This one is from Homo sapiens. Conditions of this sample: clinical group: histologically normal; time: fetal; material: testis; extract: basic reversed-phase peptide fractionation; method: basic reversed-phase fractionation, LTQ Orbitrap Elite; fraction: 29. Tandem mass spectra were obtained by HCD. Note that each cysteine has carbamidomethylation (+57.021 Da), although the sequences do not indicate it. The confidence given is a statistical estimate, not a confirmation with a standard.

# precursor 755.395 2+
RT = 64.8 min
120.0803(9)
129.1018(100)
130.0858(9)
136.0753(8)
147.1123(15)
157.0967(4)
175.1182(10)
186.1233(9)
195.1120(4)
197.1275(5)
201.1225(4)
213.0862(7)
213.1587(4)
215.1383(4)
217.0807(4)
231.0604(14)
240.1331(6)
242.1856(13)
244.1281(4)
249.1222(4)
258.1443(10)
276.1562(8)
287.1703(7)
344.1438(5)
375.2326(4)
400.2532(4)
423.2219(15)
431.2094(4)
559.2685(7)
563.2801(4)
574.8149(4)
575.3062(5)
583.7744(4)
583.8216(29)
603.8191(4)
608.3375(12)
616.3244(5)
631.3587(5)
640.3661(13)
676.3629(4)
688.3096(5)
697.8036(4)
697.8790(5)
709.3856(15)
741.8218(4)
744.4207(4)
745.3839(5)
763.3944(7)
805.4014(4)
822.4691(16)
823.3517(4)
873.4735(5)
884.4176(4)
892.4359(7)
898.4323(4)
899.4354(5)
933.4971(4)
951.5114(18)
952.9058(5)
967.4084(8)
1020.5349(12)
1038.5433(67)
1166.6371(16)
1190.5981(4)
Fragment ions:
| m/z | ion |
|---|---|
| 147.1123 | y1 |
| 276.1562 | y2 |
| 423.2219 | y3 |
| 608.3375 | y5 |
| 709.3856 | y6 |
| 822.4691 | y7 |
| 951.5114 | y8 |
| 1038.5433 | y9 |
| 1166.6371 | y10 |
| 583.8216 | y10++ |
| 640.3661 | y11++ |
| 697.8790 | y12++ |
| 231.0604 | b2 |
| 344.1438 | b3 |
| 559.2685 | b5 |
| 688.3096 | b6 |
| 129.1018 | y1-H2O |
| 130.0858 | y1-NH3 |
| 258.1443 | y2-H2O |
| 933.4971 | y8-H2O |
| 1020.5349 | y9-H2O |
| 574.8149 | y10-H2O++ |
| 575.3062 | y10-NH3++ |
| 631.3587 | y11-H2O++ |
| 186.1233 | internal GK |
| 197.1275 | internal LT-H2O |
| 215.1383 | internal LT |
| 217.0807 | internal SE |
| 242.1856 | internal LK |
| 287.1703 | internal TGK |
| 400.2532 | internal LTGK |
| 431.2094 | internal SELT |
| 120.0803 | imm(F) |
Ranking:
- DDLKSELTGKFEK, probability 99%
Modifications: none; Chemical formula: C66H108N16O24; Monoisotopic mass: 1508.7722 Da; Explained intensity: 75%; Bond coverage: 11 of 12; From protein: Annexin A5 (ANXA5, P08758); Residues: 67-79; Precursor neutral mass: 1508.775 Da; Order taken from the database: G9-K10